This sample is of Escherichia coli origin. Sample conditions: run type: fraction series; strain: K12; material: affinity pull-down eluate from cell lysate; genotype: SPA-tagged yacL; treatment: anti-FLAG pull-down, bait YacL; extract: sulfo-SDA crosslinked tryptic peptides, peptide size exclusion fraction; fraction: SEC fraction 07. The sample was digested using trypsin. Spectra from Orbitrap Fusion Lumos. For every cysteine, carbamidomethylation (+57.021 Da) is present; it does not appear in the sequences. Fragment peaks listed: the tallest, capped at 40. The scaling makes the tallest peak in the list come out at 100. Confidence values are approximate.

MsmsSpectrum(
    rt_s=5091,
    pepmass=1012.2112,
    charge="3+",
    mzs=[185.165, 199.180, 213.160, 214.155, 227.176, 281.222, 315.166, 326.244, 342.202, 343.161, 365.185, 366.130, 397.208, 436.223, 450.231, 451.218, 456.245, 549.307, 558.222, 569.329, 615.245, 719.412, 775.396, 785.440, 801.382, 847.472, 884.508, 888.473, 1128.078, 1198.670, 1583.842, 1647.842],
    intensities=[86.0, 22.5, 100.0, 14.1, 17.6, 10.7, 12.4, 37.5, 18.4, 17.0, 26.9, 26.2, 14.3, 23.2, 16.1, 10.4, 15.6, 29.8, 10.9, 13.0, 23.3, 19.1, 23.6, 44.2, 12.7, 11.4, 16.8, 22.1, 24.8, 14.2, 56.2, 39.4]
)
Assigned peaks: [(213.160, "b2"), (185.165, "a2"), (1583.842, "y16-CH4SO"), (1647.842, "y16"), (326.244, "b3"), (549.307, "y5"), (365.185, "y3"), (366.130, "internal SDY"), (436.223, "y4"), (199.180, "internal LL-CO"), (888.473, "b16^2"), (719.412, "y7"), (342.202, "internal LLD"), (227.176, "internal LL"), (343.161, "internal LDN"), (456.245, "internal LLDN"), (315.166, "internal NLS"), (847.472, "y8")]
Best candidate: VLLLDNLSDYIKPGM[+15.9949]SVEAIQGIIASMK
How sure: 0.90
Modified residues: oxidation on M15 | Protein's organism: Escherichia coli | Order not fixed by the main ion series: V1-L2, L4-K12, P13-S16, V17-I20, G22-I23, S26-K28